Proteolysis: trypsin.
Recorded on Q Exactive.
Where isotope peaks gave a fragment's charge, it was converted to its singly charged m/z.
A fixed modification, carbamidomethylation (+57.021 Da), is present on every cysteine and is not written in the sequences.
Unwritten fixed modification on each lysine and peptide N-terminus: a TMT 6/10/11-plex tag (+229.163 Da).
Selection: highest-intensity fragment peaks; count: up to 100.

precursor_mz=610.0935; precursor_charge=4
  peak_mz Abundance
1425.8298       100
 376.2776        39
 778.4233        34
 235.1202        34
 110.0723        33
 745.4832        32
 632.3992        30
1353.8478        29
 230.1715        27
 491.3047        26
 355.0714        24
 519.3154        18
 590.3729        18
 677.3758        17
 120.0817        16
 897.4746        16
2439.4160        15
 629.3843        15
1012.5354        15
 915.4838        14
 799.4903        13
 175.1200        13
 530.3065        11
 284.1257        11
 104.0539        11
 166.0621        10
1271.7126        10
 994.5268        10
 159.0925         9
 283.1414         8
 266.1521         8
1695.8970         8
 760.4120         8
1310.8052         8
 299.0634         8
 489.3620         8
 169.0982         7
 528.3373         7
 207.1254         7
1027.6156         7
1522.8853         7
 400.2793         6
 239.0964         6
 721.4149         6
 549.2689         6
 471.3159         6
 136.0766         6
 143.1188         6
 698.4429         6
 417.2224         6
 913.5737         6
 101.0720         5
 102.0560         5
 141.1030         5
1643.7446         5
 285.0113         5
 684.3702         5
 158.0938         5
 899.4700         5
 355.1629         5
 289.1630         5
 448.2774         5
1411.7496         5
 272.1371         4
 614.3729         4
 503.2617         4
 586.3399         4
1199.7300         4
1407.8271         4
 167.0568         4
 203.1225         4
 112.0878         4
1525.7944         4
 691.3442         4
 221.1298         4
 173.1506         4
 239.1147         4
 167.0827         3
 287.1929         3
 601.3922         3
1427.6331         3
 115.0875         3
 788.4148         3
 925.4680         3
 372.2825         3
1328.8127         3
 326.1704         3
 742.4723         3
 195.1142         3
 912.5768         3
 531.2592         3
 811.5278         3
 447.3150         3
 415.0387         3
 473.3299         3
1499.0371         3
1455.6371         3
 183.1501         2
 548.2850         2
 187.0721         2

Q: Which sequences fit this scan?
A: GLAGTLGLLERDPHTFLQGGR
Estimated confidence: 99%

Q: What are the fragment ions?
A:
101.0720 immonium Q
102.0560 immonium E
110.0723 immonium H
112.0878 immonium R-NH3
120.0817 immonium F
158.0938 y1-NH3
175.1200 y1
207.1254 internal PH-CO
230.1715 whole tag
235.1202 internal PH
239.1147 internal HT
272.1371 y3-NH3
287.1929 b1
289.1630 y3
372.2825 a2
400.2793 b2
417.2224 y4
471.3159 b3
528.3373 b4
530.3065 y5
601.3922 a5
629.3843 b5
677.3758 y6
742.4723 b6
760.4120 y7-H2O
778.4233 y7
799.4903 b7
897.4746 y8-H2O
912.5768 b8
915.4838 y8
994.5268 y9-H2O
1012.5354 y9
1310.8052 b11
1407.8271 b12-H2O
1425.8298 b12
1522.8853 b13
1525.7944 y13
1695.8970 y15

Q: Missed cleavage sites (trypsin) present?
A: 1, namely after R11.

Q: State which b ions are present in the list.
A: b1, b2, b3, b4, b5, b6, b7, b8, b11, b12 and b13.